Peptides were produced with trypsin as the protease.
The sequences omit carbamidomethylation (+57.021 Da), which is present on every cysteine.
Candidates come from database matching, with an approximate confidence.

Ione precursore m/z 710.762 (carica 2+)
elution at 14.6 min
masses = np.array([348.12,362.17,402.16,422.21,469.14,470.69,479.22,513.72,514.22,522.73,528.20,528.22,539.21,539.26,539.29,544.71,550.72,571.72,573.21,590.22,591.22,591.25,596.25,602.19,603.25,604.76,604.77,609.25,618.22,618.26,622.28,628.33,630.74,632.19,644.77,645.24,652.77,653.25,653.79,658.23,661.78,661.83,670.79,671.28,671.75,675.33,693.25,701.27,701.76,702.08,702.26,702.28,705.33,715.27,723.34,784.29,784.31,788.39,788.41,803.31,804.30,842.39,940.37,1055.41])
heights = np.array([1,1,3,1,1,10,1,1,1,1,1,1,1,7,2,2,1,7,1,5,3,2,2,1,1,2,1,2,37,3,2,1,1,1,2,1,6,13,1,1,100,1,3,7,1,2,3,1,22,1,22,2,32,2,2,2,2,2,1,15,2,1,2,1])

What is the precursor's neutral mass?
The m/z less the proton mass (1.00728), all multiplied by 2, is 1419.509 Da.

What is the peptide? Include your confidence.
DYSDHPS(ph)GGSYR
Match probability: 98%
Other possibilities: none found

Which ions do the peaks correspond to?
348.12 -> b3-H2O | 402.16 -> y7²⁺ | 470.69 -> y8²⁺ | 522.73 -> y10-H3PO4²⁺ | 528.20 -> y9²⁺ | 539.26 -> y5 | 571.72 -> y10²⁺ | 590.22 -> a5 | 618.22 -> b5 | 653.25 -> y11²⁺ | 661.78 -> precursor-H3PO4²⁺ | 701.76 -> precursor-H2O²⁺ | 702.26 -> precursor-NH3²⁺ | 705.33 -> y7-H3PO4 | 715.27 -> b6 | 784.29 -> b7-H3PO4 | 803.31 -> y7 | 842.39 -> y8-H3PO4 | 940.37 -> y8

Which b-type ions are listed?
b5 and b6.

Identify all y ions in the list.
y5, y7, y8, y9, y10 and y11.

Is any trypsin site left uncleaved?
Zero.

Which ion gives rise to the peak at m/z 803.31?
The ion y7 accounts for m/z 803.31: the last 7 residues (PSGGSYR), charge 1+.